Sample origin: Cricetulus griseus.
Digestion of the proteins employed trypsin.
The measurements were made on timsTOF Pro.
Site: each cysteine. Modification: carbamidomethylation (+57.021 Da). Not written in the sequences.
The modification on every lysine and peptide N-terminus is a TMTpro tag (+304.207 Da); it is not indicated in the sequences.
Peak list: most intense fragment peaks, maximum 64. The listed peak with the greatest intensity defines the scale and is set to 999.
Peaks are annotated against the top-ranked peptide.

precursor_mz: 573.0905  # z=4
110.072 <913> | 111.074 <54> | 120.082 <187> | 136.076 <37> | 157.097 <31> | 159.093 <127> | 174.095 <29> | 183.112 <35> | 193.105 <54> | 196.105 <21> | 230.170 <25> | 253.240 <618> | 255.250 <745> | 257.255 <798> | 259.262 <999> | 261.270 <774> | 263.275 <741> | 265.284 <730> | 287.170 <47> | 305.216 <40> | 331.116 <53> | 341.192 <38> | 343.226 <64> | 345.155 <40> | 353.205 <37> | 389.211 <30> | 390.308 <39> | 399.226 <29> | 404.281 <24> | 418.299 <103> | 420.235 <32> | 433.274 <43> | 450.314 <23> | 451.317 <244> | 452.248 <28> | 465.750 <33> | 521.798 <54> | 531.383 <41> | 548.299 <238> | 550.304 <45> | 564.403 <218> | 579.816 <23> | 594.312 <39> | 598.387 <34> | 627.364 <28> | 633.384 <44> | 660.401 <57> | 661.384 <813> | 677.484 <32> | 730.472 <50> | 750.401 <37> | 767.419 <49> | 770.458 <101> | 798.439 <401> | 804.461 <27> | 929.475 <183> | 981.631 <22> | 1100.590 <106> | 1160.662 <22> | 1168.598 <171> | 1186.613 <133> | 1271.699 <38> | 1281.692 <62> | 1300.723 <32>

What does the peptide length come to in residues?
It has 16 residues.

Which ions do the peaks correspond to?
110.072 (imm(H)), 111.074 (imm(H)+i), 420.235 (b1), 451.317 (y1), 548.299 (b3), 550.304 (b8^2), 564.403 (y2), 633.384 (a4), 661.384 (b4), 677.484 (y3), 750.401 (b12^2), 798.439 (b5), 929.475 (b6), 1168.598 (b9-H2O), 1186.613 (b9), 1281.692 (b10-H2O)

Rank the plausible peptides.
DGALHMIGSLAEILLK, near certain